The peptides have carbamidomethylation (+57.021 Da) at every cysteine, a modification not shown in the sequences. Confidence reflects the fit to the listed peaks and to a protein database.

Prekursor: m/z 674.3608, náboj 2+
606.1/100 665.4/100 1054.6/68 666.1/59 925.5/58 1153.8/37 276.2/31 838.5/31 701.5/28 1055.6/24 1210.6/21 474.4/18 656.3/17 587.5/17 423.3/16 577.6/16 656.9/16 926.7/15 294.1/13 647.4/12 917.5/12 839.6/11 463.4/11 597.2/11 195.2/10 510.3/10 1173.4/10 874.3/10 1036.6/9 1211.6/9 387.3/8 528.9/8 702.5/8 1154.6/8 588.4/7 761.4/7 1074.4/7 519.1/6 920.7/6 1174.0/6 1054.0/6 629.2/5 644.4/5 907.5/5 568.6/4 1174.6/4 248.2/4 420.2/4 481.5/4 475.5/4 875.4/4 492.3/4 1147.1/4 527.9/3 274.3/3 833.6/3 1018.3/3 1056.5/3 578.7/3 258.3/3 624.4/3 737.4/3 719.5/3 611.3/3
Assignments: y2 +VR 274.3; y3 +L 387.3; y4 +S 474.4; y5 +I 587.5; y6 +N 701.5; y7 +H 838.5; y8 +S 925.5; y8^2 463.4; y9 +E 1054.6; y9^2 527.9; y10 +V 1153.8; y10^2 577.6; y11 +G 1210.6; y11^2 606.1; b2 +HG 195.2; b3 +V 294.1; b4 +E 423.3; b5 +S 510.3; b6 +H 647.4; b7 +N 761.4; b8 +I 874.3; y8-H2O 907.5; y9-H2O 1036.6; b3-H2O 276.2; b5-H2O 492.3; parent-H2O^2 665.4; y4 M+1 475.5; y5 M+1 588.4; y6 M+1 702.5; y7 M+1 839.6; b8 M+1 875.4; y9 M+1 1055.6; y10 M+1 1154.6; y11 M+1 1211.6
Sequence: HGVESHNISLVR
Match confidence: confident
PTMs: none; Protein's organism: Anaerotignum neopropionicum; Measured neutral mass: 1346.707 Da

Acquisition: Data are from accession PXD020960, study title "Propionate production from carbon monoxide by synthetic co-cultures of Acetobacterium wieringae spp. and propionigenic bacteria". Species listed for the study: Acetobacterium wieringae and Anaerotignum neopropionicum DSM 3847. Conditions of this sample: strain: Acetobacterium wieringae strain JM + Anaerotignum neopropionicum DSM 3847; material: cell pellet; treatment: carbon monoxide with 20 mM acetate; medium: basal medium with 1 mM formate, 0.1 g/L yeast extract, 20 mM acetate, CO/N2/CO2 (50:30:20) headspace; time: day 15; extract: SDS lysate, in-gel trypsin digest; fraction: gel slice 2. Protein digestion was performed with trypsin. The mass spectrometer used was LTQ Orbitrap, with CID as the fragmentation method. Fragment m/z values are accurate only to about 0.5.